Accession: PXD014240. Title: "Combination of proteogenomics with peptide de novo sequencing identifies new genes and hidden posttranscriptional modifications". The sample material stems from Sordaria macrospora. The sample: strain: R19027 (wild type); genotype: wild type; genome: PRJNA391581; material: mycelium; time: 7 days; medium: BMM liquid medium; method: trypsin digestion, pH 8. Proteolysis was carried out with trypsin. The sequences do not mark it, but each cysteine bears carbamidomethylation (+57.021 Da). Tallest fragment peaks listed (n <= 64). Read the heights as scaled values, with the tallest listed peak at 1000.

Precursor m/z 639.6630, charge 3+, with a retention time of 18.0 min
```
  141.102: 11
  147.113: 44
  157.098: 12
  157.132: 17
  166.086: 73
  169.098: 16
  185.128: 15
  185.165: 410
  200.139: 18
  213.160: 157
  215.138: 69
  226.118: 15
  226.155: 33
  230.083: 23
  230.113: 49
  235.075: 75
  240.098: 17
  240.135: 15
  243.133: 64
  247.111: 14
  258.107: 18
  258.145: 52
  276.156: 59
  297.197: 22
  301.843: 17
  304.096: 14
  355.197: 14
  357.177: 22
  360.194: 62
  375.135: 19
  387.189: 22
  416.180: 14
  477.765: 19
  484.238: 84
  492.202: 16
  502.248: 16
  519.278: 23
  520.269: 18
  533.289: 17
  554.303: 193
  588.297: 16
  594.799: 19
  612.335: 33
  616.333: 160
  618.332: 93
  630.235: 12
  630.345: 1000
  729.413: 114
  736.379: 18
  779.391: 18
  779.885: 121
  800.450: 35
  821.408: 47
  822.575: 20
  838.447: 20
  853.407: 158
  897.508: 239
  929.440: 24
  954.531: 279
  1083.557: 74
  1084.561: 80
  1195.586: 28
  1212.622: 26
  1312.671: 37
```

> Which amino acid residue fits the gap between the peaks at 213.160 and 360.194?
They sit 147.034 apart, and that matches methionine (M) with oxidation (residue mass 147.035).

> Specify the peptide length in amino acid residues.
Its length is 18 residues.

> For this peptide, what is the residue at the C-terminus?
The residue is lysine (K).

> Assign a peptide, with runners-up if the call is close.
IVM[+15.9949]SSATQEGPAVPKEEK - very likely

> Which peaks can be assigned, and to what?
{"141.10": "internal-PA-CO", "147.11": "y1", "169.10": "internal-PA", "185.17": "a2", "213.16": "b2", "226.12": "internal-GPA", "226.16": "internal-PK", "230.11": "internal-TQ", "235.08": "internal-M[+15.9949]S", "240.10": "internal-QE-H2O", "247.11": "internal-VM[+15.9949]", "258.11": "internal-QE", "258.15": "y2-H2O", "276.16": "y2", "355.20": "internal-PKE", "360.19": "b3", "387.19": "y3-H2O", "416.18": "internal-TQEG", "477.77": "y9^2+", "484.24": "internal-PKEE", "533.29": "y4", "612.34": "y5-H2O", "630.35": "y5", "729.41": "y6", "779.39": "y15^2+", "800.45": "y7", "821.41": "b16^2+", "897.51": "y8", "954.53": "y9", "1083.56": "y10", "1084.56": "y10 isotope", "1312.67": "y12"}

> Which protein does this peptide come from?
Uncharacterized protein (SMACR_01839, A0A8S9A0M4), residues 25 to 42.

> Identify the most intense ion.
The identity of the m/z 630.345 peak is y5: the last 5 residues (PKEEK), charge 1+.